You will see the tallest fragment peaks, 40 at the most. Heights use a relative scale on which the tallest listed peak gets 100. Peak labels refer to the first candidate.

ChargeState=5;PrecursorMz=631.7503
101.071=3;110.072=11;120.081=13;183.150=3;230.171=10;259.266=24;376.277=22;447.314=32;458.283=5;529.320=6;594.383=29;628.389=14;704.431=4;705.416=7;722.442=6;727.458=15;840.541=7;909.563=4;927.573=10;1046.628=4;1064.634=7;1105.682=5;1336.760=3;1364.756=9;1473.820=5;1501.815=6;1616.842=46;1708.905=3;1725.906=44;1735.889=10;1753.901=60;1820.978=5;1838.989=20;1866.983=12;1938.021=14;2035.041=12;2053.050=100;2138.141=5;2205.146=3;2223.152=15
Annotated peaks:
| m/z | ion |
|---|---|
| 101.071 | imm Q |
| 110.072 | imm H |
| 120.081 | imm F |
| 230.171 | whole tag |
| 376.277 | y1 |
| 447.314 | y2 |
| 458.283 | b2 |
| 529.320 | b3 |
| 594.383 | y3 |
| 628.389 | b4 |
| 704.431 | y4-H2O |
| 705.416 | y4-NH3 |
| 722.442 | y4 |
| 727.458 | b5 |
| 840.541 | b6 |
| 909.563 | b7-H2O |
| 927.573 | b7 |
| 1046.628 | b8-H2O |
| 1064.634 | b8 |
| 1336.760 | a10 |
| 1364.756 | b10 |
| 1473.820 | a11 |
| 1501.815 | b11 |
| 1616.842 | b12 |
| 1725.906 | a13 |
| 1735.889 | b13-H2O |
| 1753.901 | b13 |
| 1838.989 | a14 |
| 1866.983 | b14 |
| 1938.021 | b15 |
| 2035.041 | b16-H2O |
| 2053.050 | b16 |
| 2205.146 | b18-H2O |
| 2223.152 | b18 |
Potential peptides:
#1 (tmt)-LDAVVLSHYHHDHIADIGPLQFAK(tmt) (firm, 99%)
Bonds covered: 19 of 23; Protein: Probable metallo-hydrolase YhfI (yhfI, O07607); Location: 52-75; Taxon: Bacillus subtilis; Measured neutral mass: 3153.715 Da; Residues whose order the peaks leave open: L1-D2, Y9-H10, I17-G18, P19-L20

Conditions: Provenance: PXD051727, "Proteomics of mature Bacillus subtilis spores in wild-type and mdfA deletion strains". Species of origin: Bacillus subtilis PY79. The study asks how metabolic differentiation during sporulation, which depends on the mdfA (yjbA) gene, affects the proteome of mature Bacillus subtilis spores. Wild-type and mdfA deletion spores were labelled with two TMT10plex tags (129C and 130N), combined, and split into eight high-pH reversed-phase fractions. Experimental condition: strain: PY79; material: mature spores; extract: high pH reversed-phase peptide fraction; fraction: 6. The peptides come from proteins digested with trypsin. Tandem mass spectra were obtained on Orbitrap Fusion.